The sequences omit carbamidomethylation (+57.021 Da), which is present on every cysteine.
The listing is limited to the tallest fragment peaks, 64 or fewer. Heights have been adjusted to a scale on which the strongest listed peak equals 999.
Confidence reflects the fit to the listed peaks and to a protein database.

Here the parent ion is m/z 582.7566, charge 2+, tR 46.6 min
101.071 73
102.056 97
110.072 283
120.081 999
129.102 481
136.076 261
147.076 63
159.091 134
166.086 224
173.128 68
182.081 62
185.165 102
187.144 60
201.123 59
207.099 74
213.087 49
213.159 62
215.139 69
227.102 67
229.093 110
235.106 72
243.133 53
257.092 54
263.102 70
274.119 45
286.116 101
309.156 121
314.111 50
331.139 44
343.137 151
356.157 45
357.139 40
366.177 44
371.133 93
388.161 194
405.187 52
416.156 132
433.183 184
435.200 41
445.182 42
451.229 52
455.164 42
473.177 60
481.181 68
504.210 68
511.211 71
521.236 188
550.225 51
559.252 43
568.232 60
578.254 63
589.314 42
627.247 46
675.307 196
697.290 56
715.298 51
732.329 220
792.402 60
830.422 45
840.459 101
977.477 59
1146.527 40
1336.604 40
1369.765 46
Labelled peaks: 120.081 (imm F); 166.086 (y1); 732.329 (y8); 675.307 (y7); 521.236 (y5); 433.183 (b5); 416.156 (b5-NH3); 309.156 (int(GPGP)); 229.093 (int(GGN)); 286.116 (b4); 263.102 (y2-NH3); 504.210 (y5-NH3); 578.254 (y6); 473.177 (b6-NH3); 405.187 (a5); 715.298 (y8-NH3); 627.247 (b8-NH3); 356.157 (int(PGSN))
Putative peptide: GGGNFGPGPGSNF, 99%
Mods: none | Calculated mass: 1163.4996 Da | Share of listed intensity explained: 43% | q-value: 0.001 | Source protein: Heterogeneous nuclear ribonucleoproteins A2/B1 (Hnrnpa2b1, O88569) | Taxon: Mus musculus | Precursor neutral mass: 1163.499 Da | Stretches of unproven order: G1-N4, P9-N12

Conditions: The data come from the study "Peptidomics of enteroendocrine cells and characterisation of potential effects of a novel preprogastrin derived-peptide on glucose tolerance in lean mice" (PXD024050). The material is from Mus musculus. Digestion: none; peptides measured without protease treatment. Analysis was carried out on Q Exactive.